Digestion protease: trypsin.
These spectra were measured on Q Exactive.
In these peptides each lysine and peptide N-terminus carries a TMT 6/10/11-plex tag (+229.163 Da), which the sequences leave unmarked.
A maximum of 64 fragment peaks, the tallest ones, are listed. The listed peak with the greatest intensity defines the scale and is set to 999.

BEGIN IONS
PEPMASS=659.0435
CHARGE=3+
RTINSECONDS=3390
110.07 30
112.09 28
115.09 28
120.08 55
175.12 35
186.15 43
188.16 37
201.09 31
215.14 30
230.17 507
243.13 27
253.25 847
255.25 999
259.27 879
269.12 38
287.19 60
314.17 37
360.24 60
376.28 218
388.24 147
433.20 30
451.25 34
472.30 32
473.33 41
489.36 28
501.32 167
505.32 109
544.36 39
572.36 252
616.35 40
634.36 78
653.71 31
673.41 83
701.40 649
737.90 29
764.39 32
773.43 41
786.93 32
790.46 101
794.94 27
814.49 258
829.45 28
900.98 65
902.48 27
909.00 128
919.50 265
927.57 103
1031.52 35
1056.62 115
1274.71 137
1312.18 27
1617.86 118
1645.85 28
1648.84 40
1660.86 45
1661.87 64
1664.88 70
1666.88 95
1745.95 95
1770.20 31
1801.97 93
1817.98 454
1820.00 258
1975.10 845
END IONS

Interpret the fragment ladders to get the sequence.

The neutral mass calculated from the precursor m/z 659.0435 and charge 3+ is 1974.109 Da.

Reading from the C-terminal end, the y series starts at water plus a proton (19.018):
y1 376.28: +357.26 = K(+229.16)
y2 505.32: +129.04 = E
y3 634.36: +129.04 = E
y4 790.46: +156.10 = R
y5 919.50: +129.04 = E
y(n) 1274.71: +355.21 = a stretch of undetermined residues
From the last y ion up to MH+: 700.41 = a stretch of undetermined residues

The b ladder begins at 1.007 (a proton) and is read from the N-terminus:
b1 287.19: +286.18 = G with the terminal +229.16
b2 388.24: +101.05 = T
b3 501.32: +113.08 = L/I
b4 572.36: +71.04 = A
b5 701.40: +129.04 = E
b6 814.49: +113.09 = L/I
b7 927.57: +113.08 = L/I
b8 1056.62: +129.05 = E

Answer: the peptide is GTLAELLEEREEK, with calculated mass 1974.104 Da. The masses do not tell L from I, so that choice is not read from the ladders.

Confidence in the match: firm
Peak assignments:
imm(R-NH3)	112.09
whole tag	230.17
b1	287.19
internal-LAE	314.17
a2	360.24
y1	376.28
b2	388.24
y5-H2O(2+)	451.25
a3	473.33
b3	501.32
y2	505.32
a4	544.36
b4	572.36
y3-H2O	616.35
y3	634.36
a5	673.41
b5	701.40
y10(2+)	737.90
y4-NH3	773.43
y4	790.46
b6	814.49
y5-NH3	902.48
y5	919.50
b7	927.57
y6-NH3	1031.52
b8	1056.62
y8	1274.71